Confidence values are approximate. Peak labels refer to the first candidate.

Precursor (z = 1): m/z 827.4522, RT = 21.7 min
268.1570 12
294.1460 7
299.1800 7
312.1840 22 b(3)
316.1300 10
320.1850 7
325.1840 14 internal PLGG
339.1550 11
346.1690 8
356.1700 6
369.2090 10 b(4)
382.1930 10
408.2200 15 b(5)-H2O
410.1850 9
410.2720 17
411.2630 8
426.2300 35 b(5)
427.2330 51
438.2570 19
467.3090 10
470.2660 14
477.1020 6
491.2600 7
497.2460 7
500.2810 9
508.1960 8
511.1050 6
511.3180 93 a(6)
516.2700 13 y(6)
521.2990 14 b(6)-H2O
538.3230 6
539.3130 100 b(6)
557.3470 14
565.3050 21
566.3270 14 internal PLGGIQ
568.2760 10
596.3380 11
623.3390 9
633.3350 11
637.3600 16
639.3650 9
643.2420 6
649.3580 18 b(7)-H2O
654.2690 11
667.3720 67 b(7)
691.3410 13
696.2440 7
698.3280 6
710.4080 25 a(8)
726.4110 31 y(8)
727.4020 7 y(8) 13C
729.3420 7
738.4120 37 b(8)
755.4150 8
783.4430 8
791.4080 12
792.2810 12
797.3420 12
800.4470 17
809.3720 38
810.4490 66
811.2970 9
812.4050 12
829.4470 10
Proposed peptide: TPLGGIQAA (confident, 99%)
Modified residues: none
Theoretical neutral mass: 826.4549 Da
Explained intensity: 46%
Bonds covered: 7 of 8
Organism: Homo sapiens
Residues the ladder does not order: P2-L3

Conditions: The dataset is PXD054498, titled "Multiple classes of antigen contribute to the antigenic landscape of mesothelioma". The biological material was derived from Homo sapiens. Experimental condition: material: pleural effusion cells; clinical group: epithelioid malignant pleural mesothelioma; extract: HLA class I peptides (W6/32 immunoprecipitation). Which protease was used? None; the peptides were measured undigested. What were the spectra measured on? Bruker Daltonics timsTOF series.